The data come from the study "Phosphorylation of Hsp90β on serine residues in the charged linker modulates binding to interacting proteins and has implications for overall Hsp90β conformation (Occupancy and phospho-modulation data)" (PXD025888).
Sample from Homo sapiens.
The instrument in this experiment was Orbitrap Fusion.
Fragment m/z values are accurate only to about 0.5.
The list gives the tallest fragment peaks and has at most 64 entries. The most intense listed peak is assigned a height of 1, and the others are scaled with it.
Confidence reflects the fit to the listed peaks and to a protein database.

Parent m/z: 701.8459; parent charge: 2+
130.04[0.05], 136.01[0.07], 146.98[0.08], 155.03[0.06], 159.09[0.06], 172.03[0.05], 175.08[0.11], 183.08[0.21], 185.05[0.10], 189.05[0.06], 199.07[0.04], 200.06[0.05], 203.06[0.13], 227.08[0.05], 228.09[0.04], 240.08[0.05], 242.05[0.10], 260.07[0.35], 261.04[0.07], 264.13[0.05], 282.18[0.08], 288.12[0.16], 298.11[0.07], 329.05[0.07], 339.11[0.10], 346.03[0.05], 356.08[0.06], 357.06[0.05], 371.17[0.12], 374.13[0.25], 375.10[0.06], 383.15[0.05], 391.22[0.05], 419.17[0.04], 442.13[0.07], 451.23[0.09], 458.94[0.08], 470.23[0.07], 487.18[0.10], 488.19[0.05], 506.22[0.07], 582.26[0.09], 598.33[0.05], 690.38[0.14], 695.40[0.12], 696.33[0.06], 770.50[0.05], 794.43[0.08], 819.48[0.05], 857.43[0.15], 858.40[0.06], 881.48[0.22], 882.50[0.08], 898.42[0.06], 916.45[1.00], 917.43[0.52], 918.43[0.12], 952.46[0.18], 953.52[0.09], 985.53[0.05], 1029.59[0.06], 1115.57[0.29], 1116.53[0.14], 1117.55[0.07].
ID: DSGNIPEAIASYR[Label:13C(6)15N(4)]
Probability: 99%
PTMs: a heavy SILAC label on R13 | Chemical formula: C53[13C]6H93N13[15N]4O22 | Calculated mass: 1401.6764 Da | Intensity explained: 47% | Backbone bonds with an ion: 7 of 12 | Protein's organism: Homo sapiens | Precursor neutral mass: 1401.677 Da | Residues the ladder does not order: D1-S2, A8-I9, A10-R13
Fragment assignments: 136.01 [immonium Y], 175.08 [a2], 185.05 [b2-H2O or y1], 203.06 [b2], 242.05 [b3-H2O], 260.07 [b3], 356.08 [b4-H2O], 374.13 [b4], 375.10 [b4 13C], 458.94 [y8++], 470.23 [b5-NH3], 487.18 [b5], 506.22 [y4], 690.38 [y6], 819.48 [y7], 898.42 [y8-H2O], 916.45 [y8], 917.43 [y8 13C], 1029.59 [y9]